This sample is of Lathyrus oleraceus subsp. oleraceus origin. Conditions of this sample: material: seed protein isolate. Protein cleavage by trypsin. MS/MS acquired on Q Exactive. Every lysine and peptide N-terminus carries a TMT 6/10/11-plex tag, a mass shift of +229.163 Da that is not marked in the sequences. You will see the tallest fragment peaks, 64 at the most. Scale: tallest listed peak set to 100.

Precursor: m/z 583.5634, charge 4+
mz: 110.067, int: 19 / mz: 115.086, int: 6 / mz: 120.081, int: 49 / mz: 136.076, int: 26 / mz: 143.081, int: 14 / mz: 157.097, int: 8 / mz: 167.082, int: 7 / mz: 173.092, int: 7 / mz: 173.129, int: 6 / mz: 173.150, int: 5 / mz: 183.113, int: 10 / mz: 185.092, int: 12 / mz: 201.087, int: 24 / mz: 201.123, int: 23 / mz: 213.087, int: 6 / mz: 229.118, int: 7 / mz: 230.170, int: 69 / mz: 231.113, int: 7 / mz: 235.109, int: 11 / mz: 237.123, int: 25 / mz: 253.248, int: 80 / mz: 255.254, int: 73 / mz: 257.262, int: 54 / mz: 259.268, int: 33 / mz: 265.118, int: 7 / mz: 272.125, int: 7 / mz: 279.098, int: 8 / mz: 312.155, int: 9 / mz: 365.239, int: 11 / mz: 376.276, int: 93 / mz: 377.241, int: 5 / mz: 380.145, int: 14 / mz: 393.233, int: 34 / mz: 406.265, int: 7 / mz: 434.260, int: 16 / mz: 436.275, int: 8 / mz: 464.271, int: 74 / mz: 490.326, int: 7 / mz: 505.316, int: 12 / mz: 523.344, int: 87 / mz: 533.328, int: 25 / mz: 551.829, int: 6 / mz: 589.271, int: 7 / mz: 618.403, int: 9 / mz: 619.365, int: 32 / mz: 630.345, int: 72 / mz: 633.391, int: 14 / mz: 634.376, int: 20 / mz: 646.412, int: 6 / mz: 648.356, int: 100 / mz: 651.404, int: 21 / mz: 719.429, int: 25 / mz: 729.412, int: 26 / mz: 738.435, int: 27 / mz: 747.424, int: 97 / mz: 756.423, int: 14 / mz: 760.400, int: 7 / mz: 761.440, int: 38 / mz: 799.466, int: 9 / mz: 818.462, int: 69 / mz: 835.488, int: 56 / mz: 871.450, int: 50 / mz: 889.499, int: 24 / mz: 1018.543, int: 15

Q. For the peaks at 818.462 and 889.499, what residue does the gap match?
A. The step is 71.037; alanine (A) has residue mass 71.037 and matches it.

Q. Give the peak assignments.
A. 376.276 = y1 | 523.344 = y2 | 651.404 = y3 | 738.435 = y4 | 835.488 = y5 | 393.233 = b1 | 464.271 = b2 | 648.356 = b4 | 747.424 = b5 | 818.462 = b6 | 889.499 = b7 | 1018.543 = b8 | 633.391 = y3-H2O | 634.376 = y3-NH3 | 630.345 = b4-H2O | 729.412 = b5-H2O | 365.239 = a1 | 436.275 = a2 | 533.328 = a3 | 719.429 = a5 | 115.086 = internal-AA-CO | 143.081 = internal-AA | 157.097 = internal-PS-CO | 167.082 = internal-PS-H2O | 173.092 = internal-AE-CO | 173.129 = internal-VT-CO | 183.113 = internal-VT-H2O | 185.092 = internal-PS | 201.087 = internal-AE | 201.123 = internal-VT | 213.087 = internal-DP | 229.118 = internal-EV | 237.123 = internal-TY-CO | 265.118 = internal-TY | 272.125 = internal-AAE | 279.098 = internal-YD | 380.145 = internal-TYD | 120.081 = imm(F) | 136.076 = imm(Y) | 230.170 = tag ion

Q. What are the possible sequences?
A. YAPSVAAEVTYDPSQFK (confidence 0.99)
Apparently also in the isolation window: FLEHDFLLEK, 3+, precursor 583.67. Ions: 490.326 = b2 | 505.316 = y2 | 618.403 = y3 | 619.365 = b3 | 756.423 = b4 | 871.450 = b5